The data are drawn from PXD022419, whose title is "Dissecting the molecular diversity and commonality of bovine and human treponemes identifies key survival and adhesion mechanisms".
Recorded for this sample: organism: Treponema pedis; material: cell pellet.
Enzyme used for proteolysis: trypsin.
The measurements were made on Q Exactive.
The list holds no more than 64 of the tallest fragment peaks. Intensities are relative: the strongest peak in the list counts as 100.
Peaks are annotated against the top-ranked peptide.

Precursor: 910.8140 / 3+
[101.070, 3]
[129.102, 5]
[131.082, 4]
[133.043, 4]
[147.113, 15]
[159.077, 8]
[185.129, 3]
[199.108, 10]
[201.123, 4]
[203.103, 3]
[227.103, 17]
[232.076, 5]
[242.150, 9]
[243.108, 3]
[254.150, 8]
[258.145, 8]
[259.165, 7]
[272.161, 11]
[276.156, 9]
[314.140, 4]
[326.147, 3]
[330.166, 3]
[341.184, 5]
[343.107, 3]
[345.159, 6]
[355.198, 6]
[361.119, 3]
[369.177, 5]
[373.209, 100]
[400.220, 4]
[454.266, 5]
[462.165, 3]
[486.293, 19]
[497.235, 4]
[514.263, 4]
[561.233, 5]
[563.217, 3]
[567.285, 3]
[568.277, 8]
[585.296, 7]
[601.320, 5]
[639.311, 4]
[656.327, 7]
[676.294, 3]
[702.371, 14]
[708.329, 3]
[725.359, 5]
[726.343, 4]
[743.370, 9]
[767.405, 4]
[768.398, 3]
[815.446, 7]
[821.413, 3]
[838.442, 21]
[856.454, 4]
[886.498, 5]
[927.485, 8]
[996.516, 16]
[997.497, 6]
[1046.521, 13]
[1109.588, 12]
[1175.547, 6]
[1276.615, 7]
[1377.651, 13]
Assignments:
101.070: imm(Q)
129.102: y1-H2O
131.082: a2
133.043: imm(C(cam))
147.113: y1
159.077: b2
185.129: internal-AL
199.108: internal-PE-CO
201.123: internal-SI
203.103: internal-TT
227.103: internal-PE
232.076: internal-C[Carbamidomethyl]A
242.150: internal-LQ
243.108: internal-QN
254.150: b3-H2O
258.145: y2-H2O
272.161: b3
276.156: y2
330.166: internal-ITD
343.107: internal-EC[Carbamidomethyl]A-H2O
345.159: internal-C[Carbamidomethyl]AI
355.198: y3-H2O
361.119: internal-EC[Carbamidomethyl]A
373.209: y3
400.220: b4
462.165: internal-TEC[Carbamidomethyl]A
486.293: y4
497.235: b5-NH3
514.263: b5
567.285: b6-H2O
568.277: b6-NH3
585.296: b6
601.320: y5
639.311: b7-NH3
702.371: y6
725.359: b8-H2O
726.343: b8-NH3
743.370: b8
815.446: y7
838.442: b9-H2O
856.454: b9
886.498: y8
927.485: b10
996.516: b11-H2O
997.497: b11-NH3
1046.521: y9
1109.588: b12-H2O
1276.615: y11
1377.651: y12
Top hit: SALQNAASIASLLLTTEC[Carbamidomethyl]AITDIPEK (almost certain, 99%)
Molecular formula: C117H200N30O42S
Monoisotopic mass: 2729.4157 Da
Precursor error: +1.6 ppm
Intensity explained: 88%
Bond coverage: 19 of 25
Neutral mass: 2729.420 Da
Order not shown by the fragments: S1-A2, A7-S8, S11-L14, T16-E17